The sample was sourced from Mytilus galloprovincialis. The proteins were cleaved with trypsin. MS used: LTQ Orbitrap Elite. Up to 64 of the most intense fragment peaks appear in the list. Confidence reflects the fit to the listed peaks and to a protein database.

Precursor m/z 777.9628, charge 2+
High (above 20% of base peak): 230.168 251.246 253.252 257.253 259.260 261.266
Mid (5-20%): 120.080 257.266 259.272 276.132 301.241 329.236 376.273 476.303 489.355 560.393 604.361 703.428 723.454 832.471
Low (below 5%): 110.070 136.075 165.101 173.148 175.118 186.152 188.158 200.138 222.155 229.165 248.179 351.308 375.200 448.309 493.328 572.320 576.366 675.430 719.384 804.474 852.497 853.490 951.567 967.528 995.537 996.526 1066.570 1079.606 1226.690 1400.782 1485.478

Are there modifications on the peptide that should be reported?
Yes, a TMT 6/10/11-plex tag on the N-terminus and a TMT 6/10/11-plex tag on K9.

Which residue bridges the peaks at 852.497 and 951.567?
Observed difference: 99.070. Matching residue: valine (V). Residue mass: 99.068.

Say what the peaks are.
376.27 (y1 +K[+229.1629]), 489.36 (y2 +L), 560.39 (y3 +A), 723.45 (y4 +Y), 852.50 (y5 +E), 951.57 (y6 +V), 1226.69 (y8 +FQ), 329.24 (b1 +[+229.1629]-V), 476.30 (b2 +F), 604.36 (b3 +Q), 703.43 (b4 +V), 832.47 (b5 +E), 995.54 (b6 +Y), 1066.57 (b7 +A), 301.24 (a1), 448.31 (a2), 576.37 (a3), 675.43 (a4), 804.47 (a5), 375.20 (int(FQV)), 120.08 (Imm-F), 136.08 (Imm-Y), 230.17 (whole tag)

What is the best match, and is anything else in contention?
[+229.1629]-VFQVEYALK[+229.1629] (99%)

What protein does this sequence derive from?
Proteasome subunit alpha type (MGAL_10B021000, A0A8B6CYK1), residues 21 to 29.

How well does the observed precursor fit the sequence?
The error is -7.2 ppm relative to the theoretical m/z of 777.9684.

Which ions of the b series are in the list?
b1, b2, b3, b4, b5, b6 and b7.

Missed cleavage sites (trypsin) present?
Count: 0.